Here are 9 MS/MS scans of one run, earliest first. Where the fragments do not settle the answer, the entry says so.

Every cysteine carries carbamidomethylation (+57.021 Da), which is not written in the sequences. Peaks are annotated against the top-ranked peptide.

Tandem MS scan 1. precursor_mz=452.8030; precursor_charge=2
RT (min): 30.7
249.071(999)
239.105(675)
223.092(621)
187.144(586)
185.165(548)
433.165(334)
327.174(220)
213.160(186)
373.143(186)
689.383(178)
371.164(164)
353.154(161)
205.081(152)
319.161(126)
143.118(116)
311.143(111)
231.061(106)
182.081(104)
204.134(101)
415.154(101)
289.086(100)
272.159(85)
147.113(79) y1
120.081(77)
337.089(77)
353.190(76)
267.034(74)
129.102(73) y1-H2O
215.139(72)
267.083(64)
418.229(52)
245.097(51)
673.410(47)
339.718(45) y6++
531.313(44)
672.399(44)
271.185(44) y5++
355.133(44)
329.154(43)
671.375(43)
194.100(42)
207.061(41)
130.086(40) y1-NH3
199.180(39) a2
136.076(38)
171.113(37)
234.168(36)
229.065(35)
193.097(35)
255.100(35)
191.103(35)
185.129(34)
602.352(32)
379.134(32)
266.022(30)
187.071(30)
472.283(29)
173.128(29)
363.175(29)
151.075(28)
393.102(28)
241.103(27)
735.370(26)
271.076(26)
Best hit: LLHALPLK, 35%

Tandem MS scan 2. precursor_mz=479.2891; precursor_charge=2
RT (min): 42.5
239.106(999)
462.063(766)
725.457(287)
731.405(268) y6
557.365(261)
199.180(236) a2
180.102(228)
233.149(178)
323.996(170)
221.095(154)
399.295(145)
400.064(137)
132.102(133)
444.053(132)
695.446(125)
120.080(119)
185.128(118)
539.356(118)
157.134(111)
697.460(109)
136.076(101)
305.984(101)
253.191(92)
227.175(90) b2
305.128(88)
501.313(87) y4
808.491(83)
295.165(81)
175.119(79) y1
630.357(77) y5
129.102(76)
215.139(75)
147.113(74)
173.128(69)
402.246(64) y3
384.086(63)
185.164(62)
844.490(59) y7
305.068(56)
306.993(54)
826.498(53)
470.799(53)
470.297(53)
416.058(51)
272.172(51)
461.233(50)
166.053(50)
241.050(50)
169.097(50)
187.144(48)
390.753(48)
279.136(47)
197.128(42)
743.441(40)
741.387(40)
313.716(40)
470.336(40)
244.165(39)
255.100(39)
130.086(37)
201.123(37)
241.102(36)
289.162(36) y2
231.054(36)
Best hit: LLTEVLNR, 90%

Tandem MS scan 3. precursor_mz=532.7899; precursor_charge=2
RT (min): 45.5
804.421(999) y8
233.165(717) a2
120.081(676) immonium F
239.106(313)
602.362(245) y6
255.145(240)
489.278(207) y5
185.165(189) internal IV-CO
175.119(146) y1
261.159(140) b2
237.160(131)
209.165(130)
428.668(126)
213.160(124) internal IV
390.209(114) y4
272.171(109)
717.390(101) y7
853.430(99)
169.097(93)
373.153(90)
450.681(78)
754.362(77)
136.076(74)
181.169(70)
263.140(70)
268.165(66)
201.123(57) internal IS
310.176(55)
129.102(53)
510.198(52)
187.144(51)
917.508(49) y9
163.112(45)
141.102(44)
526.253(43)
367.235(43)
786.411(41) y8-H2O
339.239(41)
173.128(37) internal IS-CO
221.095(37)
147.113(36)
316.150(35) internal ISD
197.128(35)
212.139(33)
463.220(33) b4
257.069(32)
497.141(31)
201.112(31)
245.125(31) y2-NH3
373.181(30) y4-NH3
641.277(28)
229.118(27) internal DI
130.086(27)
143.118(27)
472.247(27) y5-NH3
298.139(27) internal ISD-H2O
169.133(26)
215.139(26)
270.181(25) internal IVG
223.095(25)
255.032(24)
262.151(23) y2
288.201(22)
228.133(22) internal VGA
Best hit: FISDIVGASR, 99%

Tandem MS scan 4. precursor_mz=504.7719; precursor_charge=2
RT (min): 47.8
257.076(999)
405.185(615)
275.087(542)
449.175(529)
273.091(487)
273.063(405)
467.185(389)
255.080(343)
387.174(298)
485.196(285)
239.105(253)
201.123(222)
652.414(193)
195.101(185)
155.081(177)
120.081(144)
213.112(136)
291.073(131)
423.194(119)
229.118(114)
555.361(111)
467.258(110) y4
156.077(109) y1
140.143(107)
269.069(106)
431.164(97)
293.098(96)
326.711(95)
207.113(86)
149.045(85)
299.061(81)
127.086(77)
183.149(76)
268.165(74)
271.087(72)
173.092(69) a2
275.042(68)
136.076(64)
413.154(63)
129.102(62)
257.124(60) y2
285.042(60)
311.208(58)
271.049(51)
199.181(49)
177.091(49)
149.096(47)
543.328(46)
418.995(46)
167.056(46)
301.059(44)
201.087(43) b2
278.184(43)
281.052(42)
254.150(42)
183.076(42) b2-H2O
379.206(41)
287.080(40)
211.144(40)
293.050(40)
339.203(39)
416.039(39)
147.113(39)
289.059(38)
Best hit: EAVELPLTH, 35%

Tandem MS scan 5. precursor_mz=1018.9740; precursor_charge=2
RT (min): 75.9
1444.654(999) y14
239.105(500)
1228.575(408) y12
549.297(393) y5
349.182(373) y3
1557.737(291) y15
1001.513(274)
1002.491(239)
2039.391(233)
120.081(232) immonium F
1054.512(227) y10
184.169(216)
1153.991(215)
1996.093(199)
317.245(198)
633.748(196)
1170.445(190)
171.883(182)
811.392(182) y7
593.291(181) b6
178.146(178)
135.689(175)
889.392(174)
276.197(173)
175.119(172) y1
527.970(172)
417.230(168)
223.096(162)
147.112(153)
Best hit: FSGSTITDSSSGVFDSISSR, 90%

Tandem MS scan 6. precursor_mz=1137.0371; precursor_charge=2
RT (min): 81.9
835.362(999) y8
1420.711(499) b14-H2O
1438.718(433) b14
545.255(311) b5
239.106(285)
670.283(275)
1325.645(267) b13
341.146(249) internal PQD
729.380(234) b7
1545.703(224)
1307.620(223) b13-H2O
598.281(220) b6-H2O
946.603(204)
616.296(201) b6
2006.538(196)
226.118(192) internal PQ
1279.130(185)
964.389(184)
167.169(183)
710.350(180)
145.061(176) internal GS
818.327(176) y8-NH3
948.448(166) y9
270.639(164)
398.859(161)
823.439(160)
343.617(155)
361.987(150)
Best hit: TSENLALTGVDHSLPQDGSNAF, 60%

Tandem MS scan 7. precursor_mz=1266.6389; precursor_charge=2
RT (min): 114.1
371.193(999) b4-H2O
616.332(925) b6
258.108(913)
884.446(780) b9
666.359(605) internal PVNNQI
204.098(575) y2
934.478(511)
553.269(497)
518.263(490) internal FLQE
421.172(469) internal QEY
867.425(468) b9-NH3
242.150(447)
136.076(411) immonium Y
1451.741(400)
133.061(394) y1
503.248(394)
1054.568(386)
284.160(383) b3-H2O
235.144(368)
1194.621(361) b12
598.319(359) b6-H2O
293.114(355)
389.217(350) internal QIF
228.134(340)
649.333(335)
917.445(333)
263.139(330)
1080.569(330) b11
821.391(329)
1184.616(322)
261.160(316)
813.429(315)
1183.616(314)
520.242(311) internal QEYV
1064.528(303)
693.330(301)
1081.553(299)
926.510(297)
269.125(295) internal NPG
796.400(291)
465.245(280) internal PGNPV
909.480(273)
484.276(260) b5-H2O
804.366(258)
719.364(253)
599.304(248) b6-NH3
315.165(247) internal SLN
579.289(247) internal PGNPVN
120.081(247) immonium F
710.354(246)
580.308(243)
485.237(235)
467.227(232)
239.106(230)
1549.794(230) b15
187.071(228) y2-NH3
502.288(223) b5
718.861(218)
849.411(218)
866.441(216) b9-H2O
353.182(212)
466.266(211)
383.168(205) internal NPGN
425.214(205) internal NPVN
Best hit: ISTSLNPGNPVNNQIFLQEYVAN, 90%

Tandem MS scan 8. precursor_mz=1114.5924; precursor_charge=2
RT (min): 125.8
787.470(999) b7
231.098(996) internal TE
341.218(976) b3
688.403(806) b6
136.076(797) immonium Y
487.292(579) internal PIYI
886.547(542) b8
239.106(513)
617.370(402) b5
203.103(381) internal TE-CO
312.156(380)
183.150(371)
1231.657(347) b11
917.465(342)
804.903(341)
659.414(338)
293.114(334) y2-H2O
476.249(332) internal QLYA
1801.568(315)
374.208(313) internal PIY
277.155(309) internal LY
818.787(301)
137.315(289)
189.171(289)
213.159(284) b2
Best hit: LVQLYAVVSEEPIYIVTEY, 90%

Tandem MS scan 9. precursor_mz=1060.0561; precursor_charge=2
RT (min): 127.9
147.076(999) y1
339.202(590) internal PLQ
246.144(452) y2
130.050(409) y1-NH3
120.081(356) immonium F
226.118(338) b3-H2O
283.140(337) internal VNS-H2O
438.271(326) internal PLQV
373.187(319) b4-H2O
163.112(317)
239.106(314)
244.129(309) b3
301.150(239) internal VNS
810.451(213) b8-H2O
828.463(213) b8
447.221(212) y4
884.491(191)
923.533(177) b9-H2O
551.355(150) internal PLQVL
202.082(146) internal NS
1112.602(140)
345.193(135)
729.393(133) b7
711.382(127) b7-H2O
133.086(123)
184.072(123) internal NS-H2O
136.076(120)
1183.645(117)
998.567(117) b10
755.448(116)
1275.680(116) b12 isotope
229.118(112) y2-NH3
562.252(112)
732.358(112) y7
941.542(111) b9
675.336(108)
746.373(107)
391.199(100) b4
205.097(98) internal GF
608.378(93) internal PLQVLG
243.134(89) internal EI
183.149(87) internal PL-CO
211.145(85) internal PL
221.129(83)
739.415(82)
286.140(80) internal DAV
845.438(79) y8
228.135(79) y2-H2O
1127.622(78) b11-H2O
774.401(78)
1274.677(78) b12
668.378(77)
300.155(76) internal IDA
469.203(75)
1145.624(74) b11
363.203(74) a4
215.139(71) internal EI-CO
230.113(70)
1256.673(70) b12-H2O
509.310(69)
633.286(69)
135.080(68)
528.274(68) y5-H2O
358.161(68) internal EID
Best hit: AATFPLQVLGFEIDAVNSVQ, 99%

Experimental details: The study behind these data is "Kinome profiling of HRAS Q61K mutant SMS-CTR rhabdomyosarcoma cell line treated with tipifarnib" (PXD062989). Species: Homo sapiens. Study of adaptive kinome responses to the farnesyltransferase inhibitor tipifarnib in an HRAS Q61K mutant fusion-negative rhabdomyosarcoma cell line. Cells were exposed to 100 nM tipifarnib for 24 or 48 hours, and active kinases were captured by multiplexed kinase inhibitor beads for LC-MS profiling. Experimental condition: strain: SMS-CTR; material: rhabdomyosarcoma cell line; genotype: HRAS Q61K mutant; extract: multiplexed kinase inhibitor bead enrichment. Protein cleavage by trypsin. Instrument and fragmentation method: Q Exactive HF, HCD.